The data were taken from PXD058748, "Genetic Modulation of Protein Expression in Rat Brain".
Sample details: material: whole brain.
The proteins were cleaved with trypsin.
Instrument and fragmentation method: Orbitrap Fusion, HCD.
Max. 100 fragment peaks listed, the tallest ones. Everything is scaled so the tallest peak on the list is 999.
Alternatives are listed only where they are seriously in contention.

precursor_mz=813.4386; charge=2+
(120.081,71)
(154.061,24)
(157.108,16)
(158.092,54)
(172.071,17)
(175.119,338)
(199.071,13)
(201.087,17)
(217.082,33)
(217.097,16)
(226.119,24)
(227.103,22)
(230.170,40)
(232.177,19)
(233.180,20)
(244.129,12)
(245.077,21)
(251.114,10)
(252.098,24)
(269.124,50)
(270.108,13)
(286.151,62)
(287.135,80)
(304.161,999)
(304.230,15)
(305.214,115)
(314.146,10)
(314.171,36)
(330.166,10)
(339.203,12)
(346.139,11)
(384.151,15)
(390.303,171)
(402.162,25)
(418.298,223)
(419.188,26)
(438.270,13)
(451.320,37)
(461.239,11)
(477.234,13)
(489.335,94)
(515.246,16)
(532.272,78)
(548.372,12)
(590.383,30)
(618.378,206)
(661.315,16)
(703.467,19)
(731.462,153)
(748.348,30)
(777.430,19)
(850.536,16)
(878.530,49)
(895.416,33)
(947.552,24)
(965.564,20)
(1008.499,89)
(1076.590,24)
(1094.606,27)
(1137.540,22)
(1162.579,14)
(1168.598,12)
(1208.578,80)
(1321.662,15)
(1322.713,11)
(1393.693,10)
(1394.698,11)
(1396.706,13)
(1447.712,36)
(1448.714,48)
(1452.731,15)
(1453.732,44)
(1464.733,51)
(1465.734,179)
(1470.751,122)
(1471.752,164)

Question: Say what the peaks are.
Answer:
175.119,y(1) +R
304.161,y(2) +E
419.188,y(3) +D
532.272,y(4) +L
661.315,y(5) +E
748.348,y(6) +S
895.416,y(7) +F
1008.499,y(8) +L
1137.540,y(9) +E
1208.578,y(10) +A
418.298,b(1) +[TMTpro]-I
489.335,b(2) +A
618.378,b(3) +E
731.462,b(4) +L
878.530,b(5) +F
965.564,b(6) +S
1094.606,b(7) +E
1322.713,b(9) +LD
157.108,y(1)-H2O
158.092,y(1)-NH3
286.151,y(2)-H2O
287.135,y(2)-NH3
402.162,y(3)-NH3
515.246,y(4)-NH3
947.552,b(6)-H2O
1076.590,b(7)-H2O
390.303,a(1)
590.383,a(3)
703.467,a(4)
850.536,a(5)
199.071,SE-H2O internal
201.087,AE internal
217.082,SE internal
245.077,DE internal
314.171,AEL internal
330.166,SEL internal
461.239,AELF internal
477.234,ELFS internal
120.081,immonium F
305.214,whole tag

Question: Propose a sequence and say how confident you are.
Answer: [TMTpro]-IAELFSELDER
Probability correct: 99%

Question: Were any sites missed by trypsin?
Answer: Count: 0.

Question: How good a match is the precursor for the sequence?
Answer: Calculated m/z: 813.4389; error: -0.4 ppm.

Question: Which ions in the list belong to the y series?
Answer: y1, y2, y3, y4, y5, y6, y7, y8, y9 and y10.